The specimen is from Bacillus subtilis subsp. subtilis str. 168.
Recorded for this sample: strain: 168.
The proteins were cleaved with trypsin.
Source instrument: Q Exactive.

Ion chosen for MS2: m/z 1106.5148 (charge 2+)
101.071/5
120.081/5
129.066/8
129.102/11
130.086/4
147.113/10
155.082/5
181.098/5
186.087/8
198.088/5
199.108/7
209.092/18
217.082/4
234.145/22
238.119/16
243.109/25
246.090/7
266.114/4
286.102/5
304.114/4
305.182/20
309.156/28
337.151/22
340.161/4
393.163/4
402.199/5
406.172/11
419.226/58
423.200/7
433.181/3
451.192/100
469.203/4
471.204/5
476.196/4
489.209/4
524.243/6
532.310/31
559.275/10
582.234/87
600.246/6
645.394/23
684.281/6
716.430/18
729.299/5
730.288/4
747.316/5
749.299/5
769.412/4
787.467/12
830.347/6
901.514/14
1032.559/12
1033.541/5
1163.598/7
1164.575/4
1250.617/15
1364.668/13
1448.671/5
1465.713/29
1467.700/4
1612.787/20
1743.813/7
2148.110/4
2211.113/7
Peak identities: y1 +K 147.113, y2 +S 234.145, y3 +A 305.182, y4 +N 419.226, y5 +I 532.310, y6 +L 645.394, y7 +A 716.430, y8 +A 787.467, y9 +N 901.514, y10 +M 1032.559, y11 +M 1163.598, y12 +S 1250.617, y13 +N 1364.668, y14 +T 1465.713, y15 +F 1612.787, y16 +M 1743.813, b5 469.203, b6 +M 600.246, b7 +F 747.316, y1-H2O 129.102, y1-NH3 130.086, y4-NH3 402.199, b2-H2O 209.092, b3-H2O 266.114, b4-H2O 337.151, b5-H2O 451.192, b6-H2O 582.234, b7-H2O 729.299, b7-NH3 730.288, b8-H2O 830.347, a2 199.108, int(GA-CO) 101.071, int(GA) 129.066, int(PG) 155.082, int(AN) 186.087, int(GAN) 243.109, int(NM) 246.090, int(PGAN) 340.161, int(NMF) 393.163, int(PGANM) 471.204, imm F 120.081
Possible identities:
- EPGANMFTNSMMNAALINASK - 0.99
Modified residues: none | Elemental formula: C92H150N26O31S3 | Theoretical neutral mass: 2211.0122 Da | Bonds covered: 16 of 20 | Taxon: Bacillus subtilis | Measured neutral mass: 2211.015 Da